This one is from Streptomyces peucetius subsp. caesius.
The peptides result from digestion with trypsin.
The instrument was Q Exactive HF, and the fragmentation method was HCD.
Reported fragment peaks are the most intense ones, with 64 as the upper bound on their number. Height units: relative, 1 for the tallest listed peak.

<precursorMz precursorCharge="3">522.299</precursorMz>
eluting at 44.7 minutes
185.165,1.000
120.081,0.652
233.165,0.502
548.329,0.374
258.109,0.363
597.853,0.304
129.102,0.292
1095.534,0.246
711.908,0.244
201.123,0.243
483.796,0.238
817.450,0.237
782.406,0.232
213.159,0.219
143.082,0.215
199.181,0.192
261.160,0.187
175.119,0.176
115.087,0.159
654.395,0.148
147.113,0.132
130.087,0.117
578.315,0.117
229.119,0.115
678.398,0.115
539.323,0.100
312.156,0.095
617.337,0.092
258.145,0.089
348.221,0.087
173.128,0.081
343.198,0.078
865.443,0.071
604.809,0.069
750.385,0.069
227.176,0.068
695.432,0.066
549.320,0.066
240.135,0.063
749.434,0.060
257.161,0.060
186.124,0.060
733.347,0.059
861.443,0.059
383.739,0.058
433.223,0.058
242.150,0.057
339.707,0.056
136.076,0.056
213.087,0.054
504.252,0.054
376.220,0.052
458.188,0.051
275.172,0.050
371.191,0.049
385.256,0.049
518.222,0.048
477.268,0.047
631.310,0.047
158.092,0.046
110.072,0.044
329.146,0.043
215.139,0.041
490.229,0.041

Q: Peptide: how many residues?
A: Residues: 15.

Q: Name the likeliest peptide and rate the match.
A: AADLVESLAPGRPLR [very high]

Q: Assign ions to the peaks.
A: [(175.119, "y1"), (385.256, "y3"), (695.432, "y6"), (348.221, "y6 2+"), (383.739, "y7 2+"), (483.796, "y9 2+"), (597.853, "y11 2+"), (654.395, "y12 2+"), (711.908, "y13 2+"), (143.082, "b2"), (258.109, "b3"), (371.191, "b4"), (158.092, "y1-NH3"), (339.707, "y6-NH3 2+"), (115.087, "a2"), (343.198, "a4")]